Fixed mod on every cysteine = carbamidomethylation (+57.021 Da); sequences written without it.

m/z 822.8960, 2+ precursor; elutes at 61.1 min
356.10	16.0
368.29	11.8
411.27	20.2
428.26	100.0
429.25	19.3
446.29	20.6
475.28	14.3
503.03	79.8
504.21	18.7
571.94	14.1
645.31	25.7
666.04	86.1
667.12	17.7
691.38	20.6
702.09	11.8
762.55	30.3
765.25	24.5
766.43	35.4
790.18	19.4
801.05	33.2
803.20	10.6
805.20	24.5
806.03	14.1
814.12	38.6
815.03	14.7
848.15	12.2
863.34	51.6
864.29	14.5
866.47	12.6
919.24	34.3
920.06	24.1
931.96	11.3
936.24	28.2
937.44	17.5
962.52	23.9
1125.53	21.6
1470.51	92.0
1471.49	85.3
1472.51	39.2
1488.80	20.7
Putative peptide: [-17.0265]-QMLFYVTAFDRDR
Match confidence: confident
Molecular formula: C75H109N19O21S
Error: +0.5 ppm
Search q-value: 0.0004
Protein match: E3 ubiquitin-protein ligase TRIP12 (Trip12, G5E870)
Location: 1581-1593
Precursor neutral mass: 1643.777 Da
Fragment ions:
356.10	16.0 "b3"
368.29	11.8 "unassigned"
411.27	20.2 "unassigned"
428.26	100.0 "unassigned"
429.25	19.3 "unassigned"
446.29	20.6 "y3"
475.28	14.3 "a4"
503.03	79.8 "b4"
504.21	18.7 "b4 M+1"
571.94	14.1 "y9 2+"
645.31	25.7 "y10 2+"
666.04	86.1 "b5"
667.12	17.7 "b5 M+1"
691.38	20.6 "unassigned"
702.09	11.8 "y11 2+"
762.55	30.3 "unassigned"
765.25	24.5 "b6"
766.43	35.4 "unassigned"
790.18	19.4 "unassigned"
801.05	33.2 "unassigned"
803.20	10.6 "unassigned"
805.20	24.5 "unassigned"
806.03	14.1 "unassigned"
814.12	38.6 "p-H2O 2+"
815.03	14.7 "unassigned"
848.15	12.2 "b7-H2O"
863.34	51.6 "unassigned"
864.29	14.5 "unassigned"
866.47	12.6 "b7"
919.24	34.3 "b8-H2O"
920.06	24.1 "b8-H2O M+1"
931.96	11.3 "unassigned"
936.24	28.2 "unassigned"
937.44	17.5 "unassigned"
962.52	23.9 "unassigned"
1125.53	21.6 "y9-NH3"
1470.51	92.0 "b12"
1471.49	85.3 "b12 M+1"
1472.51	39.2 "unassigned"
1488.80	20.7 "unassigned"

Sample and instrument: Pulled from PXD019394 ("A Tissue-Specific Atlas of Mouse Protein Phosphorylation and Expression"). The biological material was derived from Mus musculus. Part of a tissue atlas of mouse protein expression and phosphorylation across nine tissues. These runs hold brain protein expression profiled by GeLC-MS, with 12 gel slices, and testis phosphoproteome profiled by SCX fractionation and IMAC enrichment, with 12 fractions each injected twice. The peptides come from proteins digested with trypsin. Fragmentation: CID; instrument: LTQ Orbitrap. Fragment m/z values are accurate only to about 0.5.